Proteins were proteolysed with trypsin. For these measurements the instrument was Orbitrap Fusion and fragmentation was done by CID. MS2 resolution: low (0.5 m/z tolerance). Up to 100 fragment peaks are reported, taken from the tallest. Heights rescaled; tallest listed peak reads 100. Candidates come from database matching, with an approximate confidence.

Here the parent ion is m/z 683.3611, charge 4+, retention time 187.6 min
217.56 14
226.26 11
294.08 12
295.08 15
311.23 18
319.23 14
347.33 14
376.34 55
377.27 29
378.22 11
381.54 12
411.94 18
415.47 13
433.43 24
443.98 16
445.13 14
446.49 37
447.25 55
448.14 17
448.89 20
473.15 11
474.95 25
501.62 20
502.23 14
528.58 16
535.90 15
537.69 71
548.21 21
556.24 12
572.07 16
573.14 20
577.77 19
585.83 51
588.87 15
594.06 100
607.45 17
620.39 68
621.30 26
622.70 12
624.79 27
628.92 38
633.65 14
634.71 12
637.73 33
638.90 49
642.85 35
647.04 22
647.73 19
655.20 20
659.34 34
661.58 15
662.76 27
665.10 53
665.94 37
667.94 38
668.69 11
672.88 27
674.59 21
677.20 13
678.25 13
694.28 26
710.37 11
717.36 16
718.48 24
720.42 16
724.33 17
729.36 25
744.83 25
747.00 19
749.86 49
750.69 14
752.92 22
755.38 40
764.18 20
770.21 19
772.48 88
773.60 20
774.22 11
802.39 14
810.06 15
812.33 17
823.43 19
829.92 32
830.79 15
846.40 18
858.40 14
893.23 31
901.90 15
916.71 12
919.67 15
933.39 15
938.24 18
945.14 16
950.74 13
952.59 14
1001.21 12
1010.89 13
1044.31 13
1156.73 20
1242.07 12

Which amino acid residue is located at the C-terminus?
It is lysine (K).

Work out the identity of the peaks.
| m/z | ion |
|---|---|
| 376.34 | y1 +K[TMT6plex] |
| 447.25 | y2 +A |
| 607.45 | y3 +C[Carbamidomethyl] |
| 694.28 | y4 +S |
| 823.43 | y5 +E |
| 585.83 | y8^2 +FEA |
| 729.36 | y10^2 +TW |
| 717.36 | b5 |
| 594.06 | b10^2 |
| 637.73 | b11^2 +S |
| 448.14 | y2+i |

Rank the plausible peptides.
1) [TMT6plex]-FLVAGIGDALSTWFEAESC[Carbamidomethyl]AK[TMT6plex], 99%

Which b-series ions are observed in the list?
b5, b10 and b11.